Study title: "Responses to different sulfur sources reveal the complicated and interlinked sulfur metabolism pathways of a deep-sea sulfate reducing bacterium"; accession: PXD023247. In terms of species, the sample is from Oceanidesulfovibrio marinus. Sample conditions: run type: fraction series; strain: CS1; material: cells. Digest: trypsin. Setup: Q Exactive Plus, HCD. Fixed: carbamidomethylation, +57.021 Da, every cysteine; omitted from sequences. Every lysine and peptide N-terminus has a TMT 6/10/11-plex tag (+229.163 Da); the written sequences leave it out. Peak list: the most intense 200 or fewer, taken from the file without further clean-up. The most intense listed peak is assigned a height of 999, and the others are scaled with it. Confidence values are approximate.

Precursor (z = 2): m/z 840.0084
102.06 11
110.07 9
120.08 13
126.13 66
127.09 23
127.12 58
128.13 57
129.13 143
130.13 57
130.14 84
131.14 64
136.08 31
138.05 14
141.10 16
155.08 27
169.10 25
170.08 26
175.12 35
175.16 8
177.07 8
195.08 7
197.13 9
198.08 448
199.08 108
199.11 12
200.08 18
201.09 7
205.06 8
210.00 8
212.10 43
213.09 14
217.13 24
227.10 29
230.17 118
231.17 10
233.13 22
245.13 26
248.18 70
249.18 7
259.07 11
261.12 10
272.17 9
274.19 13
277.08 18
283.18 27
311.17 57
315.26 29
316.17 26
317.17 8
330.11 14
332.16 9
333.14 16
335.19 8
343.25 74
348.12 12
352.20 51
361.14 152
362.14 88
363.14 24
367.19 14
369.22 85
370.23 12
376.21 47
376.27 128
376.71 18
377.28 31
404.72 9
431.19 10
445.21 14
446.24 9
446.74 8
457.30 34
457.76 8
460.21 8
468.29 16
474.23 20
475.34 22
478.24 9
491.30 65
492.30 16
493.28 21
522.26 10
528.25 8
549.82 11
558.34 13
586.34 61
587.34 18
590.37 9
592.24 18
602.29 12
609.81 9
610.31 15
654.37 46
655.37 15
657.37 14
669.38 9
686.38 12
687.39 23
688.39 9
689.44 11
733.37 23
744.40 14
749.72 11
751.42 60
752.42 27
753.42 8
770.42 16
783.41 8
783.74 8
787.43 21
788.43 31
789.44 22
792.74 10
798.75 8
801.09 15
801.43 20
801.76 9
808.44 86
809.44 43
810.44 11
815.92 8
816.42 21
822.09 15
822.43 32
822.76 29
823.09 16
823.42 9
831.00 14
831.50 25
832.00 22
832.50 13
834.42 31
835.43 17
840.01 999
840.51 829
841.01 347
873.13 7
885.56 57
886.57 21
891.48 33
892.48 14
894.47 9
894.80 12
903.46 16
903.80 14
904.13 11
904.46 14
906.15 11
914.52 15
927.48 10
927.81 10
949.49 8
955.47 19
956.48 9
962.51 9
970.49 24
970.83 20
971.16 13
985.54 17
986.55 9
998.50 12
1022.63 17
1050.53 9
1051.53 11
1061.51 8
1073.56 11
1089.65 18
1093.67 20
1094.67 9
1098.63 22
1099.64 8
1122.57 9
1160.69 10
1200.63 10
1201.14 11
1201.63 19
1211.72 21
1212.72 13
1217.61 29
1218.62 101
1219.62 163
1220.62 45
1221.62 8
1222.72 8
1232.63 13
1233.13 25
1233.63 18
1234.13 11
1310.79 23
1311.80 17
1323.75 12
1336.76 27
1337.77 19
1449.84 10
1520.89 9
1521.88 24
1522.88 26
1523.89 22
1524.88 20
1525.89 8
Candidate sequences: {"LNEASGLALIVPPR": "secure, 99%"}
Chemical formula: C73[13C]4H132N19[15N]O21
Intensity explained: 49%
Cleavages seen: 13 of 13
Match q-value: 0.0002
Protein match: Ferrous iron transport protein B (feoB, A0ABX6NLI3)
Species: Oceanidesulfovibrio marinus
Ion assignments: 175.12 [y1]; 272.17 [y2]; 369.22 [y3]; 468.29 [y4]; 1022.63 [y10]; 1093.67 [y11]; 1222.72 [y12]; 1336.76 [y13]; 343.25 [b1]; 457.30 [b2]; 586.34 [b3]; 657.37 [b4]; 744.40 [b5]; 801.43 [b6]; 914.52 [b7]; 985.54 [b8]; 1098.63 [b9]; 1211.72 [b10]; 1310.79 [b11]; 352.20 [y3-17]; 783.41 [b6-18]; 315.26 [a1]; 558.34 [a3]; 831.00 [p-18(2+)]; 831.50 [p-17(2+)]; 840.01 [p(2+)]; 102.06 [immonium E]; 230.17 [cleaved tag]; 126.13 [reporter]; 127.12 [reporter]; 128.13 [reporter]; 129.13 [reporter]; 130.13 [reporter]; 130.14 [reporter]; 131.14 [reporter]; 231.17 [cleaved tag iso1]; 370.23 [y3 iso1]; 587.34 [b3 iso1]; 832.00 [p-17(2+) iso1]; 832.50 [p-17(2+) iso2]; 840.51 [p(2+) iso1]; 841.01 [p(2+) iso2]; 986.55 [b8 iso1]; 1094.67 [y11 iso1]; 1099.64 [b9 iso1]; 1212.72 [b10 iso1]; 1311.80 [b11 iso1]; 1337.77 [y13 iso1]